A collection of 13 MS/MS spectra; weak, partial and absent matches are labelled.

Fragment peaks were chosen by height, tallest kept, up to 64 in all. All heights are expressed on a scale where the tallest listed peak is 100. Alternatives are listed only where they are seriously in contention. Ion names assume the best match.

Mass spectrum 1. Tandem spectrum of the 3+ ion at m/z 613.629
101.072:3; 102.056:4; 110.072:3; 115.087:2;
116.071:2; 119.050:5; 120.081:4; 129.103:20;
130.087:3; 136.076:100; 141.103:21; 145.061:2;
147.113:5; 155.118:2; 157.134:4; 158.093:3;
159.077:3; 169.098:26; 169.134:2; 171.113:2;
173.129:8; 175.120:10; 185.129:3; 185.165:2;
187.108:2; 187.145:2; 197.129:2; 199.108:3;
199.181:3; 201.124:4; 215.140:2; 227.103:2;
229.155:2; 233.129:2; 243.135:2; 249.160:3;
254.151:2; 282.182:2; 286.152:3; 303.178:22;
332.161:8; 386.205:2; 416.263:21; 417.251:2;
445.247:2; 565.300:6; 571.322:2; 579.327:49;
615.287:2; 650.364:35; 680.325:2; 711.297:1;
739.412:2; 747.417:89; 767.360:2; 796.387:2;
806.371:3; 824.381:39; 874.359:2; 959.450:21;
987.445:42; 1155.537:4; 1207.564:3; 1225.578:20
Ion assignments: 175.120 y1+, 303.178 y3+, 416.263 y4+, 579.327 y5+, 650.364 y6+, 747.417 y7+, 185.129 b2+, 158.093 y1-NH3+, 286.152 y3-NH3+, 157.134 a2+, 141.103 internal-PA-CO, 145.061 internal-SG, 169.098 internal-PA, 171.113 internal-LG, 332.161 internal-YPA, 445.247 internal-PAYL, 102.056 imm. E, 136.076 imm. Y
Potential peptides:
* LAEMPAD[+57.0215]SGYPAYLGAR (confidence 15%)
* LAE[+57.0215]MPADSGYPAYLGAR (confidence 10%)
* [+57.0215]-LAEMPADSGYPAYLGAR (confidence 5%)
The site of the modification is ambiguous.

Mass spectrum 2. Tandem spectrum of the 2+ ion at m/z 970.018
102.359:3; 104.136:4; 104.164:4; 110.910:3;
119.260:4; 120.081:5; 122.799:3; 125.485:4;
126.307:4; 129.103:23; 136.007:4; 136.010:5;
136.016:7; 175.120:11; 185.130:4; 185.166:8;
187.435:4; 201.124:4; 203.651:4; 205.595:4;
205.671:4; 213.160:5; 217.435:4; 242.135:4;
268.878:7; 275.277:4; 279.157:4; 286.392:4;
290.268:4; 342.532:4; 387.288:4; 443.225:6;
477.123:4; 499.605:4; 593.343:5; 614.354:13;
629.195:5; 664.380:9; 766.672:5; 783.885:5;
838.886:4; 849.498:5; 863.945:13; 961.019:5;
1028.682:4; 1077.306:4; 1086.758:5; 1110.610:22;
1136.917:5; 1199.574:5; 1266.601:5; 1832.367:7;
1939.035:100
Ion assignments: 175.120 y1+, 593.343 y5+, 664.380 y6+, 849.498 y7+, 1110.610 y9+, 863.945 y14++, 213.160 b2+, 185.166 a2+, 961.019 p-H2O++, 1939.035 p+, 120.081 imm. F
Potential peptides:
* VITEEEKNFK[+57.0215]AFASLR (confidence 40%)

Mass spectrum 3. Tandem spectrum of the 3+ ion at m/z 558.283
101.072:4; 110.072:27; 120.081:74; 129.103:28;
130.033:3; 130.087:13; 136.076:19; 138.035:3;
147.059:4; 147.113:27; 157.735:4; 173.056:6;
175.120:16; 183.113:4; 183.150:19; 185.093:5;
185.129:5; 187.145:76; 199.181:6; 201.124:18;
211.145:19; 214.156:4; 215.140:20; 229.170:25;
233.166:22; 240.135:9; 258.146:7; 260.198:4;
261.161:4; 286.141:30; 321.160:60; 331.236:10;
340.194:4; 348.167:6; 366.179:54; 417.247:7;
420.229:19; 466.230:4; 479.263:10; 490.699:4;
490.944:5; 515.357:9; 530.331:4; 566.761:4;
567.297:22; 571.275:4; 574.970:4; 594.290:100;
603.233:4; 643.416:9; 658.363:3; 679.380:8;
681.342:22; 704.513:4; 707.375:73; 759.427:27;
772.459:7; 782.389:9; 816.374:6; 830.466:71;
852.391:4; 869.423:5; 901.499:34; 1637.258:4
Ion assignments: 147.113 y1+, 321.160 y2+, 420.229 y3+, 567.297 y4+, 681.342 y5+, 782.389 y6+, 869.423 y7+, 366.179 b3+, 479.263 b4+, 240.135 b4++, 594.290 b5+, 707.375 b6+, 129.103 y1-H2O+, 130.087 y1-NH3+, 852.391 y7-NH3+, 348.167 b3-H2O+, 201.124 a2+, 679.380 a6+, 183.150 internal-LP-CO, 185.093 internal-PS, 211.145 internal-LP, 286.141 internal-PST, 110.072 imm. H, 120.081 imm. F
Potential peptides:
* DIHLDLPSTNFVC[+71.0371]K (confidence 90%)
PTMs: propionamide on C13 | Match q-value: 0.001 | Order not shown by the fragments: D1-H3

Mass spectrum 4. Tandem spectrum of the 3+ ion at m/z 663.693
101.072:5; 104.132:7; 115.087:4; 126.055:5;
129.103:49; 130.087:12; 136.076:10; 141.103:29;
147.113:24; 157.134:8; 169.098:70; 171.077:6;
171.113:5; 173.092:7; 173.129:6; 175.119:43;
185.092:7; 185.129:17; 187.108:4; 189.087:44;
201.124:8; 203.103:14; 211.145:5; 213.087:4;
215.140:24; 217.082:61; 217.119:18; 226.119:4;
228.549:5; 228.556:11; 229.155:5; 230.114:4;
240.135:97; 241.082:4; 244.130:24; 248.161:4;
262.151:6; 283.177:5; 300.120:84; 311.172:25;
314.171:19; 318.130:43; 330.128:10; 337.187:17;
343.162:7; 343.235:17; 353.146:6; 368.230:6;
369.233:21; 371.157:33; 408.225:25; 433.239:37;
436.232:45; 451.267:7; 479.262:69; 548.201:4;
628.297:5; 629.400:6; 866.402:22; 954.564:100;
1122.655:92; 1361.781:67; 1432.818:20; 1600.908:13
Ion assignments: 147.113 y1+, 343.235 y3+, 629.400 y5+, 954.564 y8+, 1122.655 y10+, 1361.781 y13+, 1432.818 y14+, 1600.908 y16+, 217.082 b2+, 318.130 b3+, 628.297 b7+, 129.103 y1-H2O+, 130.087 y1-NH3+, 229.155 y2-NH3+, 300.120 b3-H2O+, 371.157 b4-H2O+, 189.087 a2+, 141.103 internal-AP-CO, 169.098 internal-AP, 173.092 internal-TA, 240.135 internal-APA, 311.172 internal-APAA, 337.187 internal-PAAP, 408.225 internal-PAAPA, 479.262 internal-PAAPAA
Potential peptides:
* SETAPAAPAAPAPVEK[+57.0215]TPVK (confidence 70%)

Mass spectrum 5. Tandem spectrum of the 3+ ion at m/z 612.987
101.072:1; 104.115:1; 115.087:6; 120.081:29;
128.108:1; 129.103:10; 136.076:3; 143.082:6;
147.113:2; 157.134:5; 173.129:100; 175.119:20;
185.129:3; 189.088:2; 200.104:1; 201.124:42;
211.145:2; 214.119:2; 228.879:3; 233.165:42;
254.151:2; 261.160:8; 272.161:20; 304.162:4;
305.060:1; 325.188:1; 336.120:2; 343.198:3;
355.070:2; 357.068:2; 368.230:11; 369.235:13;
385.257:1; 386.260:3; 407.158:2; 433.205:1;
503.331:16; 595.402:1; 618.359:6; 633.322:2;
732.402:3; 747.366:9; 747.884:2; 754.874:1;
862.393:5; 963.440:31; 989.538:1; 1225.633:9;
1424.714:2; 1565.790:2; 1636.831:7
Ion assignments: 147.113 y1+, 503.331 y4+, 618.359 y5+, 732.402 y6+, 989.538 y8+, 747.884 y13++, 1565.790 y14+, 1636.831 y15+, 201.124 b2+, 272.161 b3+, 343.198 b4+, 129.103 y1-H2O+, 254.151 b3-H2O+, 325.188 b4-H2O+, 173.129 a2+, 115.087 internal-AA-CO, 143.082 internal-AA, 157.134 internal-LA-CO, 185.129 internal-LA, 200.104 internal-AAG, 214.119 internal-AAA, 336.120 internal-GYD, 407.158 internal-AGYD, 136.076 imm. Y
Potential peptides:
* SLAAAGYDVEKNN[+0.9840]SRIK (confidence 98%)
PTMs: deamidation on N13 | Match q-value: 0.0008 | Order not shown by the fragments: S1-L2, A5-V9, E10-K11, S14-I16

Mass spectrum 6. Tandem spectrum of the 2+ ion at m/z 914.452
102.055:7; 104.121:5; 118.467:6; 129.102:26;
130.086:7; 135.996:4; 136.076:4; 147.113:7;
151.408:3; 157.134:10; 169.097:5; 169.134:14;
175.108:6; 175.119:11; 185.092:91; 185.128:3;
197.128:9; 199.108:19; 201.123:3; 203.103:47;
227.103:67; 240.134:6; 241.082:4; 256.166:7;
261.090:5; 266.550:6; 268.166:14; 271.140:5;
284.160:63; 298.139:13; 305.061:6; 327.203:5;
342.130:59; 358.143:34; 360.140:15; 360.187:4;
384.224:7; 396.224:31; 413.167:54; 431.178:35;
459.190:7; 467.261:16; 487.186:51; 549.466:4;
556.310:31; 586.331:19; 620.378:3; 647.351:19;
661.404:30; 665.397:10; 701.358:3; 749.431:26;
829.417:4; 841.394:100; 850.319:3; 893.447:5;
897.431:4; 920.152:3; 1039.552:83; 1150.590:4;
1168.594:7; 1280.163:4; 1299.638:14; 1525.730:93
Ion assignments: 147.113 y1+, 586.331 y5+, 701.358 y6+, 829.417 y7+, 1039.552 y9+, 1168.594 y10+, 1299.638 y11+, 1525.730 y13+, 203.103 b2+, 129.102 y1-H2O+, 130.086 y1-NH3+, 1150.590 y10-H2O+, 185.092 b2-H2O+, 284.160 b3-H2O+, 175.108 a2+, 358.143 internal-PEM, 487.186 internal-PEME, 102.055 imm. E
Potential peptides:
* TTVPEMEPLQDSHSKK with an M+1 precursor (confidence 99%)
PTMs: none | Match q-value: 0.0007 | Order not shown by the fragments: P4-E5, P8-L9, S12-K15

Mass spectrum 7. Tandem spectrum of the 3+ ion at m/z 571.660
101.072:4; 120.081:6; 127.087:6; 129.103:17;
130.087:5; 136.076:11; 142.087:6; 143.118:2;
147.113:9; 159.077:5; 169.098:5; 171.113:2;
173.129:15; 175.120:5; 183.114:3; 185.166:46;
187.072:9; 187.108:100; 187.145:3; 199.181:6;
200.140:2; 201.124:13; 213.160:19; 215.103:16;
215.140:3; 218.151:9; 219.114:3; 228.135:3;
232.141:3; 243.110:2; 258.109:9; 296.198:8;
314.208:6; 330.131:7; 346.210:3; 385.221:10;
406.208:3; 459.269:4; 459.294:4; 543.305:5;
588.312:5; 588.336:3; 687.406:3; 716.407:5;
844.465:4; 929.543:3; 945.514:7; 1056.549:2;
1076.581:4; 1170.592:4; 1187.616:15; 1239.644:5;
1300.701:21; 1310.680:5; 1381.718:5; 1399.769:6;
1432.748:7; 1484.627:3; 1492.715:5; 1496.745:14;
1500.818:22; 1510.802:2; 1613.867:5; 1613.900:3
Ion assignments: 175.120 y1+, 588.312 y4+, 716.407 y5+, 844.465 y6+, 945.514 y7+, 1187.616 y9+, 1300.701 y10+, 1399.769 y11+, 1500.818 y12+, 1613.900 y13+, 213.160 b2+, 314.208 b3+, 385.221 y3-NH3+, 1056.549 y8-NH3+, 1170.592 y9-NH3+, 296.198 b3-H2O+, 185.166 a2+, 101.072 imm. Q
Potential peptides:
* VLTVINQTQKE[+57.0215]NLR (confidence 55%)

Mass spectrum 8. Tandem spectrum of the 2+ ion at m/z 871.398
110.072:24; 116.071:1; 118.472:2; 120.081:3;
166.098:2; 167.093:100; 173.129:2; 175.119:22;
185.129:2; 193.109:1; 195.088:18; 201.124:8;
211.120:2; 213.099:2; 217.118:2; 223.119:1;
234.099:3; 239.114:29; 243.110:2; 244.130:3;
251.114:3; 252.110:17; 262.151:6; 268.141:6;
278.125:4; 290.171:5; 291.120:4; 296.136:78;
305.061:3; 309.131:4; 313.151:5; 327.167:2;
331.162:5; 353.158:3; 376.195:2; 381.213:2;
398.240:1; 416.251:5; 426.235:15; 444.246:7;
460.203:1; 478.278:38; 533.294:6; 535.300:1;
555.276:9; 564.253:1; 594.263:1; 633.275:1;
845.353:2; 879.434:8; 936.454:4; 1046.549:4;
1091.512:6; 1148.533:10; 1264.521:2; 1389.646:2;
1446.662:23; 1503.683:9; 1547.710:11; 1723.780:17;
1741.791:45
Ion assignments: 175.119 y1+, 478.278 y4+, 879.434 y8+, 1091.512 y10+, 1389.646 y13+, 1446.662 y14+, 1547.710 y15+, 296.136 b2+, 353.158 b3+, 564.253 b5+, 1264.521 b12+, 278.125 b2-H2O+, 633.275 b6-H2O+, 845.353 b8-H2O+, 167.093 a1+, 268.141 a2+, 1741.791 p+, 110.072 imm. H, 120.081 imm. F
Potential peptides:
* H[+57.0215]TGPNSPDTANDGFVR (confidence 35%)

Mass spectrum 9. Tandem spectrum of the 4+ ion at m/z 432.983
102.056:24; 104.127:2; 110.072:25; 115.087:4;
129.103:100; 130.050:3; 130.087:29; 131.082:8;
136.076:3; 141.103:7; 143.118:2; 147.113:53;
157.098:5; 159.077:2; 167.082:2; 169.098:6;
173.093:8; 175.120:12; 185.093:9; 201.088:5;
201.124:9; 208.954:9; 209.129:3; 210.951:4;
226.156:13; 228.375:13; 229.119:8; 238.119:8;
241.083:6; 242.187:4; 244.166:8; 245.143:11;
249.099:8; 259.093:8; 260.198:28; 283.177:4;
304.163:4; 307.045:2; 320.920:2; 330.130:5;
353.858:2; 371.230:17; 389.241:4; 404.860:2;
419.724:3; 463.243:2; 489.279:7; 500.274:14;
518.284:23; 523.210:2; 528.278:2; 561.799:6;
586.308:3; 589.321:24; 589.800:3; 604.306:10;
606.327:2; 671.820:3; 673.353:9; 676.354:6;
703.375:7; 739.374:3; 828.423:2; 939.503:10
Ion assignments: 147.113 y1+, 260.198 y2+, 389.241 y3+, 518.284 y4+, 589.321 y5+, 676.354 y6+, 673.353 y12++, 226.156 b2+, 157.098 b3++, 606.327 b12++, 528.278 b15+++, 129.103 y1-H2O+, 130.087 y1-NH3+, 242.187 y2-H2O+, 371.230 y3-H2O+, 500.274 y4-H2O+, 209.129 b2-NH3+, 561.799 b11-H2O++, 330.130 internal-AEE, 102.056 imm. E
Potential peptides:
* KPSAPKK[+57.0215]GDSSAEELK (confidence 25%)
* KPSAPK[+57.0215]KGDSSAEELK (confidence 25%)
* KPSAPKKGD[+57.0215]SSAEELK (confidence 20%)
The site of the modification is ambiguous.

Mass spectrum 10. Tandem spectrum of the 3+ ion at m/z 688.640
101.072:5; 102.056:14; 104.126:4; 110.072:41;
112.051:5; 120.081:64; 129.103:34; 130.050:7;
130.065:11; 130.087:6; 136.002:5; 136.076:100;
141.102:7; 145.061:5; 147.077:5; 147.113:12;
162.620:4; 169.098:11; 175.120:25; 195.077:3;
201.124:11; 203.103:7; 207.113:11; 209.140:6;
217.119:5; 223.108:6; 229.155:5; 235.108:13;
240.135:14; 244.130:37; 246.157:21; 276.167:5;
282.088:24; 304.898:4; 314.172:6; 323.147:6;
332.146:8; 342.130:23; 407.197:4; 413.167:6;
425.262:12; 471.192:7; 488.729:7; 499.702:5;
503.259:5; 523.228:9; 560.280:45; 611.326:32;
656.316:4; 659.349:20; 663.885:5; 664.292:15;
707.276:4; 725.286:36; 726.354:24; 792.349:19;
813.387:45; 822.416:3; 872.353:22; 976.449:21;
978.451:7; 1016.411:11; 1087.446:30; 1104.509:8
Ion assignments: 175.120 y1+, 425.262 y3+, 611.326 y5+, 726.354 y6+, 813.387 y7+, 407.197 y7++, 976.449 y8+, 488.729 y8++, 1104.509 y10+, 523.228 b4+, 725.286 b6+, 872.353 b7+, 1016.411 b9+, 1087.446 b10+, 707.276 b6-H2O+, 471.192 b8-H2O++, 499.702 b9-H2O++, 145.061 internal-SG, 207.113 internal-FS-CO, 235.108 internal-FS, 101.072 imm. Q, 102.056 imm. E, 110.072 imm. H, 120.081 imm. F, 136.076 imm. Y
Potential peptides:
* HQQESDFSGAYSDADLHR with an M+1 precursor (confidence 90%)
PTMs: none | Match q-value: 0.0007 | Order not shown by the fragments: H1-E4, S5-D6, A14-D15, L16-H17

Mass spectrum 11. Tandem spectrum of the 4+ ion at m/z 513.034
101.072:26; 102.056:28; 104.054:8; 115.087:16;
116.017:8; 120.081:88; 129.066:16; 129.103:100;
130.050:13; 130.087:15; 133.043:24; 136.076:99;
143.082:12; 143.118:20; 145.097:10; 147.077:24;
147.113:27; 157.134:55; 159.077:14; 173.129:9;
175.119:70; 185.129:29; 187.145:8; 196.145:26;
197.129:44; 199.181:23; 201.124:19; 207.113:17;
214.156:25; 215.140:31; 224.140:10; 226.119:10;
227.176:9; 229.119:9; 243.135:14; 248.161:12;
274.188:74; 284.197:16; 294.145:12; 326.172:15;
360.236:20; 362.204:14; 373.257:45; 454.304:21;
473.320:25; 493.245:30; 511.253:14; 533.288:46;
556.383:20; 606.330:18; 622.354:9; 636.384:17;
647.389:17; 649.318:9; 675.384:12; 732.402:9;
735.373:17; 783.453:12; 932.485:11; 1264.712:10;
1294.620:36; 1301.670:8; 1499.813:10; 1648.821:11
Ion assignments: 175.119 y1+, 274.188 y2+, 373.257 y3+, 533.288 y4+, 1264.712 y10+, 224.140 b2-H2O+, 511.253 b5-H2O+, 1499.813 b13-NH3+, 101.072 a1+, 214.156 a2+, 284.197 internal-GII, 102.056 imm. E, 133.043 imm. C(cam), 136.076 imm. Y
Potential peptides:
* QISAEKQYK[+42.0470]GIIDC[+57.0215]VVR (confidence 30%)
* QISAEK[+42.0470]QYKGIIDC[+57.0215]VVR (confidence 5%)
The site of the modification is ambiguous.

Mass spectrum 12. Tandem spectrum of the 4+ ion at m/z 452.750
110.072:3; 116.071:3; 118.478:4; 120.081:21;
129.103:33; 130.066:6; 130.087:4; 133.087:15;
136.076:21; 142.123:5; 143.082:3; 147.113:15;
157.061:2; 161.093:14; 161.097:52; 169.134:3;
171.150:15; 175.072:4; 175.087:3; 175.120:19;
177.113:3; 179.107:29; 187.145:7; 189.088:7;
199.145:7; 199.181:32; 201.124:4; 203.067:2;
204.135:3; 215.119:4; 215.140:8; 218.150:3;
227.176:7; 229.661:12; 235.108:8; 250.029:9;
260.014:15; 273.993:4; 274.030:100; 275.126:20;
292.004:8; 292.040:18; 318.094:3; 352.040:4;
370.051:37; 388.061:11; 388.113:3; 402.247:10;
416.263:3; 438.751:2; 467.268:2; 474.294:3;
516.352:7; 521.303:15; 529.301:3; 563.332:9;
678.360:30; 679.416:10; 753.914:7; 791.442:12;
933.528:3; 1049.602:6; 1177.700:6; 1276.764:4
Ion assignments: 147.113 y1+, 218.150 y2+, 516.352 y4+, 679.416 y5+, 1049.602 y8+, 1177.700 y9+, 1276.764 y10+, 753.914 y12++, 215.140 b2+, 129.103 y1-H2O+, 130.087 y1-NH3+, 201.124 y2-NH3+, 187.145 a2+, 136.076 imm. Y
Potential peptides:
* LTSDDVKEQIYK[+57.0215]LAK (confidence 40%)

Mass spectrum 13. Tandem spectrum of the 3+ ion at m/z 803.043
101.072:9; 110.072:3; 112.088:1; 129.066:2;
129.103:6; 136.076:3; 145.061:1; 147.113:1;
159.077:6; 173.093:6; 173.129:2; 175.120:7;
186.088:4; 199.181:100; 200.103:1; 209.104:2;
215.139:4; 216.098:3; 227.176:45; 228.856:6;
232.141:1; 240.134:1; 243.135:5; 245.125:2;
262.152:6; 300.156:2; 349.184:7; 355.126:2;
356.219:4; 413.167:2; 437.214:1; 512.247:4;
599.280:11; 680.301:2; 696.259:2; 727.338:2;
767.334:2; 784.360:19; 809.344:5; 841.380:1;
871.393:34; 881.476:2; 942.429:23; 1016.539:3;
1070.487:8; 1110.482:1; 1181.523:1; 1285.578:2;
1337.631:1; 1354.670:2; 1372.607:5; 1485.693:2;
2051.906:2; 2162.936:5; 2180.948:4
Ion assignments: 175.120 y1+, 262.152 y2+, 349.184 y3+, 512.247 y4+, 599.280 y5+, 727.338 y6+, 784.360 y7+, 871.393 y8+, 942.429 y9+, 1070.487 y10+, 1285.578 y12+, 1372.607 y13+, 1485.693 y14+, 2051.906 y19+, 2180.948 y20+, 227.176 b2+, 356.219 b3+, 1337.631 b12+, 245.125 y2-NH3+, 767.334 y7-NH3+, 1181.523 y11-NH3+, 2162.936 y20-H2O+, 199.181 a2+, 145.061 internal-SG, 159.077 internal-AS, 186.088 internal-GQ, 200.103 internal-QA, 215.139 internal-LE-CO, 216.098 internal-SQ, 243.135 internal-LE, 300.156 internal-LEG, 101.072 imm. Q, 110.072 imm. H, 112.088 imm. R-NH3, 136.076 imm. Y
Potential peptides:
* LLEGEDAH[+57.0215]LSSQQASGQSYSSR (confidence 30%)
* LLEGE[+57.0215]DAHLSSQQASGQSYSSR (confidence 25%)
* LLEGED[+57.0215]AHLSSQQASGQSYSSR (confidence 20%)
The site of the modification is ambiguous.

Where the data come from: The sample derives from Mus musculus. Protease: trypsin. The measurements were made on Q Exactive HF. Charge deconvolution was applied to those fragments whose charge was readable.